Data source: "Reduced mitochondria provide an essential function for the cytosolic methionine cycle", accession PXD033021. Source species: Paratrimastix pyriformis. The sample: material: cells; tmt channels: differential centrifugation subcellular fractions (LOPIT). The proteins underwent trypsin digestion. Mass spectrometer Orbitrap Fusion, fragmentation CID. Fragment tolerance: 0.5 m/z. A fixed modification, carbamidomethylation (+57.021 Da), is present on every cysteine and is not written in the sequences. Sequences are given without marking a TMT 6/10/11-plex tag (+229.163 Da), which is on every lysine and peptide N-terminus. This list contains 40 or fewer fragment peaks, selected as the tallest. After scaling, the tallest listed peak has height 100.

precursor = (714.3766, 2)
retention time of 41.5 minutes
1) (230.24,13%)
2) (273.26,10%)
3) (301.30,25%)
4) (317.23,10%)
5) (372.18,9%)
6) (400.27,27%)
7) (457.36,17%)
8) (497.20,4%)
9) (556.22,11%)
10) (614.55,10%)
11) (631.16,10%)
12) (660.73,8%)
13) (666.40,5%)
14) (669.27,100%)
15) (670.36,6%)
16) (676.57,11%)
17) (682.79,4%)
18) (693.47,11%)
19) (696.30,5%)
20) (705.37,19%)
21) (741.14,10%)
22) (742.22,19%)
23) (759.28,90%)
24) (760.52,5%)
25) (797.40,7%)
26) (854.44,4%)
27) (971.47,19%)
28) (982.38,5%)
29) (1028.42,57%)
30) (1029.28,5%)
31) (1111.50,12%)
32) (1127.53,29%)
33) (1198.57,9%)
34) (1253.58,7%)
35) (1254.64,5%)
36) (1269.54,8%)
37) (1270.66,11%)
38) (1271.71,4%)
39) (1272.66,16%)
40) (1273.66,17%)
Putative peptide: AVGPDQGQEAAR, 99%
Mods: only the fixed ones
Precursor mass error: +1.3 ppm
Intensity explained: 77%
Bonds covered: 9 of 11
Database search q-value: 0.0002
From protein: Nucleolar 27S pre-rRNA processing Urb2/Npa2 C-terminal domain-containing protein (PAPYR_2978, A0ABQ8USQ2)
Residues: 1390-1401
Species: Paratrimastix pyriformis
Measured neutral mass: 1426.739 Da
Fragment ions: 273.26 (a1), 301.30 (b1), 317.23 (y3), 372.18 (a2), 400.27 (b2), 457.36 (b3), 556.22 (y5-H2O), 631.16 (y6), 669.27 (b5), 670.36 (b5 isotope), 705.37 (precursor-H2O++), 742.22 (y7-NH3), 759.28 (y7), 797.40 (b6), 854.44 (b7), 971.47 (y9), 982.38 (b8), 1028.42 (y10), 1029.28 (y10 isotope), 1111.50 (b9), 1127.53 (y11), 1253.58 (b11), 1254.64 (b11 isotope)